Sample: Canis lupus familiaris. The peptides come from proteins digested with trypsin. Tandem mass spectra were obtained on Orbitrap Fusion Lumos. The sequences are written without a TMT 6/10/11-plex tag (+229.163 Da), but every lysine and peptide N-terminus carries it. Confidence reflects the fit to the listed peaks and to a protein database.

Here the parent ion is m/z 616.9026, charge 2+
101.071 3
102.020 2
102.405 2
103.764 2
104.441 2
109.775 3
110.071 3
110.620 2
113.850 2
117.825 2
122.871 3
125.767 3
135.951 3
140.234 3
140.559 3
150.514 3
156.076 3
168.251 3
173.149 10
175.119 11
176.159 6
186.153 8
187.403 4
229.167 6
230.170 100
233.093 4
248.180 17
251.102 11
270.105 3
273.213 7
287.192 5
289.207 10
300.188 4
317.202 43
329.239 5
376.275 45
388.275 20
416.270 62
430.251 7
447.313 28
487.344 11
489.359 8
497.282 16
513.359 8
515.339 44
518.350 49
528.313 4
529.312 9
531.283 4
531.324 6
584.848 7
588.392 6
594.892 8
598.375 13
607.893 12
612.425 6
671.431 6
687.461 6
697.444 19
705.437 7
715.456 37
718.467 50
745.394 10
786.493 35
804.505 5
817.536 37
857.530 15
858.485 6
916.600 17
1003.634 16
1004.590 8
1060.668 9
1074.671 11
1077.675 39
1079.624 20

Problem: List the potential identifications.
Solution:
#1 SVVTVAAK (confidence 99%)

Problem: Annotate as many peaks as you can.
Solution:
| m/z | ion |
|---|---|
| 376.28 | y_1 |
| 447.31 | y_2 |
| 518.35 | y_3 |
| 718.47 | y_5 |
| 817.54 | y_6 |
| 916.60 | y_7 |
| 317.20 | b_1 |
| 416.27 | b_2 |
| 515.34 | b_3 |
| 715.46 | b_5 |
| 786.49 | b_6 |
| 857.53 | b_7 |
| 598.38 | b_4-H2O |
| 697.44 | b_5-H2O |
| 289.21 | a_1 |
| 388.28 | a_2 |
| 487.34 | a_3 |
| 687.46 | a_5 |
| 607.89 | precursor-H2O++ |
| 230.17 | cleaved tag |

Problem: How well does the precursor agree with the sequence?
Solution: Error in ppm: +0.1 (calculated m/z 616.9026).

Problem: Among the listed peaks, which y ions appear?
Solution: y1, y2, y3, y5, y6 and y7.

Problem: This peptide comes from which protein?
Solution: Zinc finger protein 638 (ZNF638, A0A8I3PFL8), residues 921 to 928.